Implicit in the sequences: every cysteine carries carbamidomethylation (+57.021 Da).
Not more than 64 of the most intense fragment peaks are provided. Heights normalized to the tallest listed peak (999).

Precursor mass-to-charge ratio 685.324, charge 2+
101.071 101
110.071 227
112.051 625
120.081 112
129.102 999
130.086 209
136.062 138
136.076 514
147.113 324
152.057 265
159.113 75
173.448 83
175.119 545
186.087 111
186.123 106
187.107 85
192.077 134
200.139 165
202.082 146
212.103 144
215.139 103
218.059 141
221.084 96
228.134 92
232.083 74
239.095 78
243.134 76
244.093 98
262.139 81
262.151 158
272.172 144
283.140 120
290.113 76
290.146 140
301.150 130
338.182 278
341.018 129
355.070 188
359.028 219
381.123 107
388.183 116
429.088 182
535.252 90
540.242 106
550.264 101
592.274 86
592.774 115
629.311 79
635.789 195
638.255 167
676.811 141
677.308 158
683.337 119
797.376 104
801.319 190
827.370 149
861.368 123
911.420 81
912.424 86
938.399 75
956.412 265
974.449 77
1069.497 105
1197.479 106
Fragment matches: 147.113 = y1; 262.139 = y2; 550.264 = y4; 827.370 = y6; 956.412 = y7; 1069.497 = y8; 535.252 = y8²⁺; 592.274 = y9²⁺; 635.789 = y10²⁺; 187.107 = b2; 301.150 = b3; 129.102 = y1-H2O; 130.086 = y1-NH3; 938.399 = y7-H2O; 283.140 = b3-H2O; 159.113 = a2; 676.811 = precursor-NH3²⁺; 136.076 = Y immonium; 592.774 = y9²⁺ iso1; 677.308 = precursor-NH3²⁺ iso1
What it could be:
#1 VSNLENYCKDK (confidence 99%)
Modifications: only the fixed ones | Monoisotopic mass: 1368.6344 Da | Explained intensity: 38% | Cleavages seen: 8 of 10 | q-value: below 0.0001

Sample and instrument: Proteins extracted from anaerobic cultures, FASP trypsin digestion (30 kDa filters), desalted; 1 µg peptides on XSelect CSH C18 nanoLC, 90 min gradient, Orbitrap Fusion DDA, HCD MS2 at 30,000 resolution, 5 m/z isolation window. The sample: organism: mouse cecal microbiota; treatment: 100% U-13C glucose labelling; medium: deoxygenated M9 medium with 0.3 g/L sodium thioglycolate; setting: anaerobic incubation. Enzymatic digestion was performed using trypsin. Spectra were acquired by HCD fragmentation; the instrument was Orbitrap Fusion Lumos.